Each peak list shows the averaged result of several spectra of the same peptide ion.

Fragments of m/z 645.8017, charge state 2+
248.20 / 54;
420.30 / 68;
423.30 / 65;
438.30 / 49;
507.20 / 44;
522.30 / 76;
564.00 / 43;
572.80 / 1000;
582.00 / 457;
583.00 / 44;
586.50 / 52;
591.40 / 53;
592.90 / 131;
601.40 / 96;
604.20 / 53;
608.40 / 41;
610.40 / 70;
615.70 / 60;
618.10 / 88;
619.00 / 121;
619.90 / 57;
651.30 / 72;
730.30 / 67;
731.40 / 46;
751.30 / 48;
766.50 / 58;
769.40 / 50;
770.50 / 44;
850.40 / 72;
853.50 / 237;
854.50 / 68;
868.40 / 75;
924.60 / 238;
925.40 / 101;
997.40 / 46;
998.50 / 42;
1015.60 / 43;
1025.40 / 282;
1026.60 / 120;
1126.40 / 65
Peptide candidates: {"AGHTASDEVFEK": "firm, 99%"}
PTMs: none | Elemental formula: C55H83N15O21 | Bonds covered: 10 of 11 | From protein: Tol-Pal system protein TolB (tolB, P0A855) | Species: Escherichia coli | Residues whose order the peaks leave open: E11-K12
Assignments: b3-H2O (248.20), b5-H2O (420.30), y3 (423.30), b5 (438.30), b6-H2O (507.20), y4 (522.30), b11 2+ or y10-H2O 2+ (572.80), y10 2+ (582.00), y11-H2O 2+ (601.40), y11 2+ (610.40), y5 (651.30), b8-H2O (751.30), y6 (766.50), b8 (769.40), b9-H2O (850.40), y7 (853.50), y7 M+1 (854.50), b9 (868.40), y8 (924.60), y8 M+1 (925.40), b10-H2O (997.40), b10 (1015.60), y9 (1025.40), y9 M+1 (1026.60), b11-H2O (1126.40)

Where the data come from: Taxon: Escherichia coli. Fragmentation used: CID. Fragments were measured at unit resolution, so match them within 0.5 m/z.